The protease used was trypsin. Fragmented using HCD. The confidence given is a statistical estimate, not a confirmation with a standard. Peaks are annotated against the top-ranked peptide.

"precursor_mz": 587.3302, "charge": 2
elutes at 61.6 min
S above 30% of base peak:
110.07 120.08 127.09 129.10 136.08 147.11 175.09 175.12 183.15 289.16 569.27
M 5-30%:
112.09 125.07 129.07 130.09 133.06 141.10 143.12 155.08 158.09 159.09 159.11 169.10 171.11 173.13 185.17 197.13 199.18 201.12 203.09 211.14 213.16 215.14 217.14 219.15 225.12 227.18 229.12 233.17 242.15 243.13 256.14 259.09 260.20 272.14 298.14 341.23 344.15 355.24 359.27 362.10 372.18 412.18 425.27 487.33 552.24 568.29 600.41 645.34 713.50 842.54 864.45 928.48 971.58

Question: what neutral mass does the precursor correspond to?
1172.646 Da [(m/z − 1.00728) × 2].

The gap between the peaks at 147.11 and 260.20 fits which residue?
A residue mass of 113.08, that of leucine or isoleucine (L/I), matches the observed gap of 113.09.

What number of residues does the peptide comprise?
Residue count: 10.

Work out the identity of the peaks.
147.11: y1 +K
260.20: y2 +L
359.27: y3 +V
487.33: y4 +Q
600.41: y5 +L
842.54: y7 +EL
971.58: y8 +E
203.09: b2 +AM
129.10: y1-H2O
130.09: y1-NH3
175.09: a2
355.24: int. LLQ
372.18: int. EEL

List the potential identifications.
  AMEELLQVLK, probability 0.99

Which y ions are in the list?
y1, y2, y3, y4, y5, y7 and y8.

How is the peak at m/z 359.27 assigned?
m/z 359.27 is labelled y3, which refers to the last 3 residues (VLK), charge 1+.

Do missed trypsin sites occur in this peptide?
There are none.

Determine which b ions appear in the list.
b2.